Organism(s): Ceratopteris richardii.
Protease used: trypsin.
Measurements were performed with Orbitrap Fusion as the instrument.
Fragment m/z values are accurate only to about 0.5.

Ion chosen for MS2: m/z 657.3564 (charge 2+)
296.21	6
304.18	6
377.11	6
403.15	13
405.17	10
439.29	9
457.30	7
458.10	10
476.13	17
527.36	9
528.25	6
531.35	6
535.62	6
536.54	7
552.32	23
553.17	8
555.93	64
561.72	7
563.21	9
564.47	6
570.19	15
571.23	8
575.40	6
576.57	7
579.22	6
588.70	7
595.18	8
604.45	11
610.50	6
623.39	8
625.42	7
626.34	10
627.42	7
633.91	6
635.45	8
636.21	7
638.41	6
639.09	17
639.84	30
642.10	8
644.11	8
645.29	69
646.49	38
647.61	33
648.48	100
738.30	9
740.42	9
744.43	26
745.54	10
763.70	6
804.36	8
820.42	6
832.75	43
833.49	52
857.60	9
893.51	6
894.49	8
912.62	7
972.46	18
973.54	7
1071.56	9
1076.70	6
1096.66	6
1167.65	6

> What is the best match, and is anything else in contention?
* EIVDLVNQGQAK (99%)

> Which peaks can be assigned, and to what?
parent-H2O²⁺ (648.48) | y6 (645.29) | y6 isotope (646.49) | y7 (744.43) | b5-H2O (552.32) | y9 (972.46) | b5 (570.19) | y4 (403.15) | y7 isotope (745.54) | y10 (1071.56) | b4-H2O (439.29) | y10-H2O²⁺ (527.36) | y8 (857.60) | b8-NH3 (894.49) | b5-H2O isotope (553.17) | b4 (457.30) | y9 isotope (973.54) | y5 (531.35) | b8-H2O (893.51) | b10 (1096.66)